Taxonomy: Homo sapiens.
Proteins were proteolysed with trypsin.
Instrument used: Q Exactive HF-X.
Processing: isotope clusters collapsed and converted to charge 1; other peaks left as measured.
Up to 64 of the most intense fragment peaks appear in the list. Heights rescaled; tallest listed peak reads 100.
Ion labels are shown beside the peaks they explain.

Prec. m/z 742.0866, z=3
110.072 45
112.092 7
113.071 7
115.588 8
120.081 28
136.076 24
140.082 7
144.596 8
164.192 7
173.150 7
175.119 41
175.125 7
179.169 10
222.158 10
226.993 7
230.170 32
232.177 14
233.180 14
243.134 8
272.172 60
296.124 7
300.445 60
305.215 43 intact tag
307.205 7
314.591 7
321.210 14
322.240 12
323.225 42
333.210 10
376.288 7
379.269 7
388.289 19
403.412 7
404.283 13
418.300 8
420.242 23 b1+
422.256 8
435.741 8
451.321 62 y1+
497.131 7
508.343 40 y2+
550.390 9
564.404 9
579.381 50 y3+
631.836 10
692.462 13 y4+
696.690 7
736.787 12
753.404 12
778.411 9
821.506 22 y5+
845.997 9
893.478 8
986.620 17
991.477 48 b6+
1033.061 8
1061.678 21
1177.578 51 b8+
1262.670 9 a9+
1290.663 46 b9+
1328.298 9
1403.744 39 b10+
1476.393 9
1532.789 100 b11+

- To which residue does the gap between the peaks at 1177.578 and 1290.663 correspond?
  Subtraction gives 113.085, which matches the residue mass of leucine or isoleucine (L/I) (113.084).

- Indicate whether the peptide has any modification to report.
  Yes, this peptide has a TMTpro tag on the N-terminus and a TMTpro tag on K15.

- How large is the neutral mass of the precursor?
  Multiplying (m/z − 1.00728) by 3 gives a neutral mass of 2223.238 Da.

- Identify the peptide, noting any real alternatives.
  [TMTpro]-DDRGQDVSILEIAGK[TMTpro]
Confidence: very high, 99%

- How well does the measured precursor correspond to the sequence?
  Theoretical m/z = 742.0858, thus error = +1.1 ppm.

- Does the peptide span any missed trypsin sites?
  missed=1; after R3.

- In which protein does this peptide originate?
  Myomesin-2 (MYOM2, P54296), residues 1204 to 1218.